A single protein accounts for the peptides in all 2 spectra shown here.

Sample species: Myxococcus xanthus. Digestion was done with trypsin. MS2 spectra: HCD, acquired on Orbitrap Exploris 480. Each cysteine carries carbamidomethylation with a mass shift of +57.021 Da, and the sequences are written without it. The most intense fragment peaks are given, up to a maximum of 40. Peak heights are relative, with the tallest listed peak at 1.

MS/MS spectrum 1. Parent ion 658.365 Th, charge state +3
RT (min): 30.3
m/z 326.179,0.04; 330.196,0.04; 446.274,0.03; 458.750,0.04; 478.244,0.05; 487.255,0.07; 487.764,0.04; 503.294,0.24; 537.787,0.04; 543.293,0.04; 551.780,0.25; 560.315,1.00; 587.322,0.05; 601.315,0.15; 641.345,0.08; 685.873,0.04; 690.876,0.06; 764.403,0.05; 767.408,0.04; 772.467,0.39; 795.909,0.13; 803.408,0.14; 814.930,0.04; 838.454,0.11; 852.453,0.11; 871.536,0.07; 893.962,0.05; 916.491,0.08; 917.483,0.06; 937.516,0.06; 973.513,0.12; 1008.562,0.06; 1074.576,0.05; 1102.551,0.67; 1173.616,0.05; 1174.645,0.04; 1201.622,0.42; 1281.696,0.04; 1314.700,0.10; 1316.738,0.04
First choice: SYARPLDLGEVIVGGTVAR - near certain, 99%
Ion assignments:
mz,ion
560.315,y6+
1102.551,b10+
1201.622,b11+
772.467,y8+
551.780,b10++
503.294,y5+
601.315,b11++
803.408,b7+
973.513,b9+
1314.700,b12+
916.491,b8+
487.255,b9++
871.536,y9+
764.403,b15++
478.244,b4+
814.930,b16++
330.196,y7++
543.293,y6-NH3+
458.750,b8++
446.274,y4+

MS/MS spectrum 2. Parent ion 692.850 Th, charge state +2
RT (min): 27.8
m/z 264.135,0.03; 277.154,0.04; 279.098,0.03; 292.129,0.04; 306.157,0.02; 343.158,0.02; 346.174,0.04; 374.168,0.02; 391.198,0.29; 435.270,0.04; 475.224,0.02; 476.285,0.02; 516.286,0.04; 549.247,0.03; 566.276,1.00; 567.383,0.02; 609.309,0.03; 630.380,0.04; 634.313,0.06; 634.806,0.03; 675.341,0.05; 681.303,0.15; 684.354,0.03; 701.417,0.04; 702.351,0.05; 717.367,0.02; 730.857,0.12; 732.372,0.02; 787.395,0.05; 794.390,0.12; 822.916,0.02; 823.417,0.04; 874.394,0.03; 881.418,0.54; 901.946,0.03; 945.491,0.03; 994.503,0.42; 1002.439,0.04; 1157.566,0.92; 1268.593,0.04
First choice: VQYLSLDPYMR - near certain, 99%
Ion assignments:
mz,ion
566.276,y4+
1157.566,y9+
881.418,y7+
994.503,y8+
391.198,b3+
681.303,y5+
794.390,y6+
634.313,y10-H2O++
292.129,QY internal
1268.593,y10-NH3+
277.154,YL internal
634.806,y10-NH3++
549.247,y4-NH3+
264.135,QY-CO internal
374.168,b3-NH3+
306.157,y2+

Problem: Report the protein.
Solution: NADP-dependent oxidoreductase (BHS09_15350, A0AAE6KSE3).

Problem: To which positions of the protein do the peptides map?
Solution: VQYLSLDPYMR (49-59), SYARPLDLGEVIVGGTVAR (67-85).

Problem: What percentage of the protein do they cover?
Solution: In residues: 30 of 348, or 9%.